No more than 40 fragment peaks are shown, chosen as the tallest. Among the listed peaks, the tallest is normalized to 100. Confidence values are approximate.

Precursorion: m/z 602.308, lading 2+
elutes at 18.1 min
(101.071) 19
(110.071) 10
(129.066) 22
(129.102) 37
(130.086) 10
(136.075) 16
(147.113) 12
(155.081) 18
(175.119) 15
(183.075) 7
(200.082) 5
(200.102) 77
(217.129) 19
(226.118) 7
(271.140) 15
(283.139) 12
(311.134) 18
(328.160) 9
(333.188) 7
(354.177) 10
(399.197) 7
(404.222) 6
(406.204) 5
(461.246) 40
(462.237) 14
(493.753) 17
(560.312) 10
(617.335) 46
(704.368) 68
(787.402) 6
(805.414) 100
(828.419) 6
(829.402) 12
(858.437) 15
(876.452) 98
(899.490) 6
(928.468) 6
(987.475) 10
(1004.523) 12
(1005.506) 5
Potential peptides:
1. GAAQATSGVGAASR [99%]
PTMs: none
Monoisotopic mass: 1202.6004 Da
Backbone bonds with an ion: 11 of 13
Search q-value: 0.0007
Order not fixed by the main ion series: G1-A2, A12-S13
Marked peaks: 805.41 = y9, 876.45 = y10, 200.10 = b3, 704.37 = y8, 617.34 = y7, 461.25 = y5, 129.07 = b2, 101.07 = a2, 311.13 = b4-NH3, 493.75 = y11-H2O++, 271.14 = int(AAQ), 175.12 = y1, 858.44 = y10-H2O, 560.31 = y6, 987.48 = y11-NH3, 328.16 = b4, 399.20 = b5, 333.19 = y3, 404.22 = y4, 787.40 = y9-H2O

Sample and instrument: The peptides result from digestion with trypsin. Acquisition instrument: Q Exactive HF.